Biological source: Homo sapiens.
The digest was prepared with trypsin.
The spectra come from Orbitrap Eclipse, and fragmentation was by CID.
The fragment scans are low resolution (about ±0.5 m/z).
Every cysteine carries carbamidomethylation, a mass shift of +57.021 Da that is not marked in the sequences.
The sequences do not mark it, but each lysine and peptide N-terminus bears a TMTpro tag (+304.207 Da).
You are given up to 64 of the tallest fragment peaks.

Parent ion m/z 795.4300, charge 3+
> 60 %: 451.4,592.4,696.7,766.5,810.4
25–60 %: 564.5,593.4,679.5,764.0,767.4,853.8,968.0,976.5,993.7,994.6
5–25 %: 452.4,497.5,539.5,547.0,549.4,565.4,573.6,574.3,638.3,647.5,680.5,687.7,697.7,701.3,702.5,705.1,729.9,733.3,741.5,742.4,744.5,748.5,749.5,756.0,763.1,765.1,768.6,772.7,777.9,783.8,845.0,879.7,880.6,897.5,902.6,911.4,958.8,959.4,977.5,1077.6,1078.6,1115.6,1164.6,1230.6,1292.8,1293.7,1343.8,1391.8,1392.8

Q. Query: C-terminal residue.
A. The residue is lysine (K).

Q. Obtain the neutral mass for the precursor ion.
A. Subtract 1.00728 from the m/z and multiply the result by 3: 2383.268 Da.

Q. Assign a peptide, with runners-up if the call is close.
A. SAEPGTETSQVNLSDLK
Estimated confidence: 0.99

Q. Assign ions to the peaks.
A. 451.4 -> y1 | 696.7 -> b11++ | 592.4 -> b3 | 766.5 -> y4 | 679.5 -> y3 | 993.7 -> y6 | 767.4 -> y4 M+1 | 564.5 -> y2 | 593.4 -> b3 M+1 | 994.6 -> y6 M+1 | 853.8 -> b14++ | 976.5 -> b7 | 452.4 -> y1 M+1 | 565.4 -> y2 M+1 | 680.5 -> y3 M+1 | 539.5 -> b8++ | 1077.6 -> b8 | 744.5 -> b12-H2O++ | 977.5 -> b7 M+1 | 879.7 -> y5 | 1391.8 -> b11 | 1164.6 -> b9 | 1078.6 -> b8 M+1 | 748.5 -> y4-H2O | 497.5 -> y6++ | 705.1 -> y10++ | 1292.8 -> b10 | 880.6 -> y5 M+1 | 547.0 -> y7++

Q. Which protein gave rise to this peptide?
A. Histone-lysine N-methyltransferase, H3 lysine-36 specific (NSD1, Q96L73), residues 718 to 734.

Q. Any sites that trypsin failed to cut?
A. Missed cleavages: none.

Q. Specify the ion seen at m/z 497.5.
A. The peak at m/z 497.5 belongs to y6++, i.e. the last 6 residues (NLSDLK), charge 2+.